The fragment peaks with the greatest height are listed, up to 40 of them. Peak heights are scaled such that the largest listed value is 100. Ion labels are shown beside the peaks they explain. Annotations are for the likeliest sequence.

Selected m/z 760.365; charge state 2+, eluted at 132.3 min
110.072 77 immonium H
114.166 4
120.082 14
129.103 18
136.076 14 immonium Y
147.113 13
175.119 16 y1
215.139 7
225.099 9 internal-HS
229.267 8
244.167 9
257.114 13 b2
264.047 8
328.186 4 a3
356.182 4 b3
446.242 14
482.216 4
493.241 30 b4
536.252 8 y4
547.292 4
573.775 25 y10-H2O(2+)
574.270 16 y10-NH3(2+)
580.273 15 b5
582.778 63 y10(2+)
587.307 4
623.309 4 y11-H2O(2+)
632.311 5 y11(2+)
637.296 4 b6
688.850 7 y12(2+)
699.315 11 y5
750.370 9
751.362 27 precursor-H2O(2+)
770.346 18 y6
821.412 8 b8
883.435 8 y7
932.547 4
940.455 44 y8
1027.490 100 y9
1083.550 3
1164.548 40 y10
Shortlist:
1) [+27.9949]-DIVHSGLAYTMER - medium

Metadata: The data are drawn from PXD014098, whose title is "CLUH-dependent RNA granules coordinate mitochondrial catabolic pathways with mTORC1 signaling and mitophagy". Species: Mus musculus. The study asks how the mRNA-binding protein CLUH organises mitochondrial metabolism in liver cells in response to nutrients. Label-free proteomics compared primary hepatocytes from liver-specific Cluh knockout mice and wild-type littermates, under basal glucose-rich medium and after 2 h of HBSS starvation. Proteins extracted in 4% SDS, acetone precipitated, reduced/alkylated, LysC/trypsin digested, SDB-RPS StageTip desalted; Easy nLC 1000 with 50 cm C18 column, 240 min gradient, Q Exactive Plus DDA top10 HCD; MaxQuant LFQ. Sample details: material: primary hepatocytes; genotype: liver-specific Cluh knockout. The peptides result from digestion with trypsin. Fragmentation was done with HCD.